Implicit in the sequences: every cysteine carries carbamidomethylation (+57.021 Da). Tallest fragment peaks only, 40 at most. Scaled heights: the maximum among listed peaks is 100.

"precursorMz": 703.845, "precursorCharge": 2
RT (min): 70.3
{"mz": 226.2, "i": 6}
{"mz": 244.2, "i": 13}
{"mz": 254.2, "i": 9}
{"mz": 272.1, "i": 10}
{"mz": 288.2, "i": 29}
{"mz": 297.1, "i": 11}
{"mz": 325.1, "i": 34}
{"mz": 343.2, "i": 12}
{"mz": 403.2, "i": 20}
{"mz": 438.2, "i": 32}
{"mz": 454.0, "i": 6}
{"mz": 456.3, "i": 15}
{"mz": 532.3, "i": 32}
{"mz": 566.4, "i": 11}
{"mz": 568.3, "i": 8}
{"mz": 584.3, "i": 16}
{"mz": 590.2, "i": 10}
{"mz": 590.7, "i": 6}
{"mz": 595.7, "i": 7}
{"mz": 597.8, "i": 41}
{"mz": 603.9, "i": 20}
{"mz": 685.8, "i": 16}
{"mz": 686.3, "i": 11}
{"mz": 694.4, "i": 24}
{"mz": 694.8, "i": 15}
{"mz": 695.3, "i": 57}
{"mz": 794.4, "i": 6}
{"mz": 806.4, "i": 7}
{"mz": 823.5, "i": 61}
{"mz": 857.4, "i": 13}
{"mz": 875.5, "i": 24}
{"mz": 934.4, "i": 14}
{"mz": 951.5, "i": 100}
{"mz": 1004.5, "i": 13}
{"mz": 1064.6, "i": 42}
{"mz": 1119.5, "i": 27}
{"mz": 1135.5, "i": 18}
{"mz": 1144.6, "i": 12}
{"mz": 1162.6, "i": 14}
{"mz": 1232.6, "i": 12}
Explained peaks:
244.2 → a3
254.2 → b3-H2O
272.1 → b3
288.2 → y2
325.1 → b4-H2O
343.2 → b4
403.2 → y3
438.2 → b5-H2O
456.3 → b5
532.3 → y4
566.4 → b6-H2O
568.3 → y9 2+
584.3 → b6
603.9 → y10 2+
694.4 → b7-H2O
694.8 → p-H2O 2+
806.4 → y6-NH3
823.5 → y6
857.4 → b8-H2O
875.5 → b8
934.4 → y7-NH3
951.5 → y7
1004.5 → b9
1064.6 → y8
1119.5 → b10
1135.5 → y9
1232.6 → b11
Possible identities:
  EAAALQQYEDIR (confident)
Mods: none
Formula: C60H95N17O22
Matched intensity: 76%
Bonds covered: 9 of 11
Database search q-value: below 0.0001
Protein match: protein-synthesizing GTPase (AB1Y20_012832, A0AB34ILW7)
Position in protein: 187-198
Residues the ladder does not order: E1-A2, Q7-Y8

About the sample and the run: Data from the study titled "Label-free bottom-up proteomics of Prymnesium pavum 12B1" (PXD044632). Derived from Prymnesium parvum. Digested with trypsin. The peptide ions were fragmented by CID; the mass spectrometer was Orbitrap Fusion. Expect fragment mass errors of up to 0.5 m/z.